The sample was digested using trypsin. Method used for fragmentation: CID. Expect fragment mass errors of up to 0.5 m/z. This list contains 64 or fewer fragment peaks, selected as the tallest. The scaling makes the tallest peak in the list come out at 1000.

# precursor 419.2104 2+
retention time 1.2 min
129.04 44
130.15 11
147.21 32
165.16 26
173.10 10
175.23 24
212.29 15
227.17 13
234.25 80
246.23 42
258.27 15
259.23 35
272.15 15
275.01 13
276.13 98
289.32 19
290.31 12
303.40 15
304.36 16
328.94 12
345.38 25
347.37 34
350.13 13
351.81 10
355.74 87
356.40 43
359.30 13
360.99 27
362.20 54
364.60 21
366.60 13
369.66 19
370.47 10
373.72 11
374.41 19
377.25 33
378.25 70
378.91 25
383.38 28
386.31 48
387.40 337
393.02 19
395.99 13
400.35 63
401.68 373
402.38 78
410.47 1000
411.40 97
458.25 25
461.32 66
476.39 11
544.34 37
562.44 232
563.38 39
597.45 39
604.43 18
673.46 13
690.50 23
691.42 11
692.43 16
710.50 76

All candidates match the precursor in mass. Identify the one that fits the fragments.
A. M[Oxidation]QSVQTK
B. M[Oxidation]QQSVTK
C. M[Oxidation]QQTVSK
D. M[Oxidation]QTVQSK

(D)

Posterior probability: 99%
Peak annotations: 147.21 (y1) | 234.25 (y2) | 259.23 (b2-NH3) | 276.13 (b2) | 362.20 (y3) | 377.25 (b3) | 410.47 (precursor-H2O^2+) | 458.25 (b4-H2O) | 461.32 (y4) | 544.34 (y5-H2O) | 562.44 (y5) | 563.38 (y5 isotope) | 690.50 (y6)